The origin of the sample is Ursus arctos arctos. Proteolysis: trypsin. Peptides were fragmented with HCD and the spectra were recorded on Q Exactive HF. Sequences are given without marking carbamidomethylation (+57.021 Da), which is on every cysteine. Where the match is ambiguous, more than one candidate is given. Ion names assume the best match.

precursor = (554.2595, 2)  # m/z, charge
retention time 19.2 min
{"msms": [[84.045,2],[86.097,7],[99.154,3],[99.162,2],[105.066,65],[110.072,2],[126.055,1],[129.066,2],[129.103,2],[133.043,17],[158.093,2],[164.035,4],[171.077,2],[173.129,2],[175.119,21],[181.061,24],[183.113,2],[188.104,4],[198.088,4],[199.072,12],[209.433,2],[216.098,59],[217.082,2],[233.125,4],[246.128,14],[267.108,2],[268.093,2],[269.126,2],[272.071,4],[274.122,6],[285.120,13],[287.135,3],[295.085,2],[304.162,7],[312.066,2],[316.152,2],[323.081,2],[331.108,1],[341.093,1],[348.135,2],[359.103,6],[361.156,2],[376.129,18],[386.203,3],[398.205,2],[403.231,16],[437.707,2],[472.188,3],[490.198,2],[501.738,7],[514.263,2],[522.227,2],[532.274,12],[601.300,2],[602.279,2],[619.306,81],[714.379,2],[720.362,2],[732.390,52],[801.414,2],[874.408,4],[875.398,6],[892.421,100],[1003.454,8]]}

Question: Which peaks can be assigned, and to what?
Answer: y1 at 175.119 | y2 at 304.162 | y3 at 403.231 | y4 at 532.274 | y5 at 619.306 | y6 at 732.390 | y7 at 892.421 | b2 at 216.098 | b3 at 376.129 | y1-NH3 at 158.093 | y2-NH3 at 287.135 | y3-NH3 at 386.203 | y4-H2O at 514.263 | y5-H2O at 601.300 | y5-NH3 at 602.279 | y6-H2O at 714.379 | y7-H2O at 874.408 | y7-NH3 at 875.398 | y7-H2O 2+ at 437.707 | y8-NH3 at 1003.454 | y8-H2O 2+ at 501.738 | b2-H2O at 198.088 | b2-NH3 at 199.072 | b3-NH3 at 359.103 | b4-NH3 at 472.188 | a2 at 188.104 | a3 at 348.135 | SE internal at 217.082 | CL-CO internal at 246.128 | CL internal at 274.122 | SEV internal at 316.152 | CLS internal at 361.156 | CLSE internal at 490.198 | Imm-E-H2O at 84.045 | Imm-L/I at 86.097 | Imm-C(cam) at 133.043

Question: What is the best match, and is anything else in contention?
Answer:
  SQCLSEVER | high, 99%